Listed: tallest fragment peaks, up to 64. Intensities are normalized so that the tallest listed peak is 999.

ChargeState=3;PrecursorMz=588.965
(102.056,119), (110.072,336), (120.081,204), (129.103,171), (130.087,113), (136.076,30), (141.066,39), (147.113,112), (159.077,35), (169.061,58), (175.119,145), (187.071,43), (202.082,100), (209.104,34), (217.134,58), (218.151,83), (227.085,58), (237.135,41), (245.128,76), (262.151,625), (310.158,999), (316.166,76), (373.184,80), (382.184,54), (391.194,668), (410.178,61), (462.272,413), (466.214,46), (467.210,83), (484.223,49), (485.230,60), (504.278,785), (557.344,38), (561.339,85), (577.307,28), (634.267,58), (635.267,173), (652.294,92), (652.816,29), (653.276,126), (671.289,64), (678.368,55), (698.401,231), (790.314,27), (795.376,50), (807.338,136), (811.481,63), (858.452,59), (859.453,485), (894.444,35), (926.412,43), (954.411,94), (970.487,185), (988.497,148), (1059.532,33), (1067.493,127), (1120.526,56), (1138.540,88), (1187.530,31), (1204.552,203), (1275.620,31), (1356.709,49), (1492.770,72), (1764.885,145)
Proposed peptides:
  SNAHGPNEFLHVPFAK (very high, 99%)
Calculated monoisotopic mass: 1763.8744 Da | Share of listed intensity explained: 36% | Backbone bonds with an ion: 10 of 15 | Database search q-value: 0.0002 | Organism: Trypanosoma brucei | Measured neutral mass: 1763.873 Da
Identified fragments: 102.056 E immonium, 110.072 H immonium, 120.081 F immonium, 129.103 y1-H2O, 130.087 y1-NH3, 147.113 y1, 202.082 b2, 218.151 y2, 245.128 a3, 316.166 internal-PFA, 382.184 a4, 410.178 b4, 462.272 y4, 561.339 y5, 678.368 y12++, 698.401 y6, 790.314 b8-NH3, 807.338 b8, 811.481 y7, 926.412 a9, 954.411 b9, 1067.493 b10, 1187.530 b11-NH3, 1204.552 b11, 1492.770 y13, 1764.885 p

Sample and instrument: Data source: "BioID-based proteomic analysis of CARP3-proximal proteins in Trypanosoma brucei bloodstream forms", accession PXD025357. Organism of origin: Trypanosoma brucei. Sample details: material: cells; time: bloodstream form. Digest: trypsin. The experiment used Q Exactive as its mass spectrometer. Where isotope peaks gave a fragment's charge, it was converted to its singly charged m/z.